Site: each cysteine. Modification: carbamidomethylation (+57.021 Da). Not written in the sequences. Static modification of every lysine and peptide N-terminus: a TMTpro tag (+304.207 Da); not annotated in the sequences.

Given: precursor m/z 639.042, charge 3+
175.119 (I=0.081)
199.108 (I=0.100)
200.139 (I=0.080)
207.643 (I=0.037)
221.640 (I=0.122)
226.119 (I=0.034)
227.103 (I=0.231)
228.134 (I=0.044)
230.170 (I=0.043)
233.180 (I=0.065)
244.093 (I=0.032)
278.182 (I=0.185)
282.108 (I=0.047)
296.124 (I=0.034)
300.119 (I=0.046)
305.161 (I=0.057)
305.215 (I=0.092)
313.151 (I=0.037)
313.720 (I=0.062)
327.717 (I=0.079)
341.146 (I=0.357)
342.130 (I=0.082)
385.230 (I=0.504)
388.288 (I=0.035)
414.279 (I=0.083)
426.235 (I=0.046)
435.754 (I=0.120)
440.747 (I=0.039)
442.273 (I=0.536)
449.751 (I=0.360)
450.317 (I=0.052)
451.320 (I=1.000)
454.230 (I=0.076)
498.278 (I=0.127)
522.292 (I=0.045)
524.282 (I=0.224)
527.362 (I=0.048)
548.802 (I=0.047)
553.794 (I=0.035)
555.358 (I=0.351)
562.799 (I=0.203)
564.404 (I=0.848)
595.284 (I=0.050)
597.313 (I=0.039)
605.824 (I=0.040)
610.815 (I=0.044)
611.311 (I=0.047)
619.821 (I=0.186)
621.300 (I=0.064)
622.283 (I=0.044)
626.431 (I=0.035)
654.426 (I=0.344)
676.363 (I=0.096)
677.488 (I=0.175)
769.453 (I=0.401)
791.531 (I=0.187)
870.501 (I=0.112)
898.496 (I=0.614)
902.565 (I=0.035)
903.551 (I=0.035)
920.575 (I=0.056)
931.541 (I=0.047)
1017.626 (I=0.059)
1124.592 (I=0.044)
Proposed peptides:
- HLVDEPQ(deam)NLIK	0.99
PTMs: deamidation on Q7; Share of listed intensity explained: 85%; From protein: Albumin (ALB, P02769); Position in protein: 402-412
What each peak is:
451.320,y1
564.404,y2
898.496,b5
442.273,b1
385.230,b4²⁺
769.453,b4
449.751,b5²⁺
341.146,internal PQ(deam)N
555.358,b2
654.426,b3
227.103,internal EP
562.799,b7²⁺
791.531,y4
619.821,b8²⁺
278.182,b2²⁺
677.488,y3
498.278,b6²⁺
221.640,b1²⁺
870.501,a5
199.108,internal EP-CO
676.363,b9²⁺
305.215,cleaved tag
414.279,a1
342.130,internal DEP
200.139,internal NL-CO
327.717,b3²⁺
454.230,internal PQ(deam)NL
1017.626,y6
920.575,y5
527.362,a2
611.311,b8-NH3²⁺
610.815,b8-H2O²⁺
228.134,internal NL
1124.592,b7
440.747,b5-H2O²⁺
553.794,b7-H2O²⁺
626.431,a3
903.551,y5-NH3
244.093,internal Q(deam)N

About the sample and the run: Sampled organism(s): Mus musculus. Recorded for this sample: extract: streptavidin-enriched biotinylated proteins; fraction: fraction 5. The digesting enzyme was trypsin. Precursors were fragmented using HCD.